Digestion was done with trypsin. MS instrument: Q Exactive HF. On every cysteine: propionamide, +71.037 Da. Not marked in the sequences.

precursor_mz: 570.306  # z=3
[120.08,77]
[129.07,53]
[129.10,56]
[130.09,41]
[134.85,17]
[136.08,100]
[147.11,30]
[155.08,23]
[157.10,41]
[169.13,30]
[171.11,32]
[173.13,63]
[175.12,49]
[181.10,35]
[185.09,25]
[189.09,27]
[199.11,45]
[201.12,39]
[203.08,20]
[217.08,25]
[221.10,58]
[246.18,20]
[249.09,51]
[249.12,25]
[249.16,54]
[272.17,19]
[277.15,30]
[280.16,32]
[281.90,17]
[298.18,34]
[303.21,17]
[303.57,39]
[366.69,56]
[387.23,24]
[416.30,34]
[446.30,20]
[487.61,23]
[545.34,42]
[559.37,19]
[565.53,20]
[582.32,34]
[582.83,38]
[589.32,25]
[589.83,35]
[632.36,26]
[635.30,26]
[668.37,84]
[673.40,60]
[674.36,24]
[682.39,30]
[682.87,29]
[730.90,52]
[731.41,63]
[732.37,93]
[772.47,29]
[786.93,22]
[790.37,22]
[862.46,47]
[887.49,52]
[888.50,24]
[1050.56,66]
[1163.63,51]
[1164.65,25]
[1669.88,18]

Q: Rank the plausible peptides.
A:
  M(+15.99)TPTVLYDVQELRK (0.99)

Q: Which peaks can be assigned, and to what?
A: y1 = 147.11; y2 = 303.21; y3 = 416.30; y4 = 545.34; y5 = 673.40; y6 = 772.47; y7 = 887.49; y8 = 1050.56; y9 = 1163.63; y9²⁺ = 582.32; y11²⁺ = 682.39; y12²⁺ = 730.90; y12³⁺ = 487.61; b2 = 249.09; y1-H2O = 129.10; y1-NH3 = 130.09; b2-CH4SO = 185.09; a2 = 221.10; internal PTV-H2O = 280.16; internal PTV = 298.18; immonium Y = 136.08; y9²⁺ M+1 = 582.83; y12²⁺ M+1 = 731.41